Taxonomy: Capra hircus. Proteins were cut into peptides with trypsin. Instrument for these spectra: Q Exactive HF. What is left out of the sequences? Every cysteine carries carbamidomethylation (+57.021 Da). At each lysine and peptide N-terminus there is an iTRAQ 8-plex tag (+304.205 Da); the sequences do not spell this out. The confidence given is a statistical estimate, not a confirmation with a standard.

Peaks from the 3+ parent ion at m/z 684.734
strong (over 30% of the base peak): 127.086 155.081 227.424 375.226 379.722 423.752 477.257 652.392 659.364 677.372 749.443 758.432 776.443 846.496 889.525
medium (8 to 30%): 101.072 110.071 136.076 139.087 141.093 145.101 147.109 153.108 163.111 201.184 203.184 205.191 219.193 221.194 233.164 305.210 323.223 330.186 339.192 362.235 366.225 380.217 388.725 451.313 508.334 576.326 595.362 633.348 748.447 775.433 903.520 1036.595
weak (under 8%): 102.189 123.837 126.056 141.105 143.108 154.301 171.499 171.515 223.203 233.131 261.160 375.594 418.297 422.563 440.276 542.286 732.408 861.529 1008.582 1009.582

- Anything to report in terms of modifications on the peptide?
  Nope.

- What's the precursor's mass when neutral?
  First m/z − 1.00728, then × 3: 2051.180 Da.

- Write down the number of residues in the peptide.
  Number of residues: 15.

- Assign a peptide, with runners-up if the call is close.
  GDVTVLFLGPPGSGK
Probability correct: 0.99

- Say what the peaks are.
  776.443 → b5
749.443 → y5
889.525 → b6
677.372 → b4
423.752 → y6^2
375.226 → y5^2
659.364 → b4-H2O
477.257 → b2
127.086 → internal-GP-CO
652.392 → y4
758.432 → b5-H2O
846.496 → y6
155.081 → internal-GP
1036.595 → b7
576.326 → b3
451.313 → y1
903.520 → y7
508.334 → y2
595.362 → y3
305.210 → tag ion
748.447 → a5
233.164 → internal-LF-CO
362.235 → b1
366.225 → y5-H2O^2
861.529 → a6
732.408 → y5-NH3
261.160 → internal-LF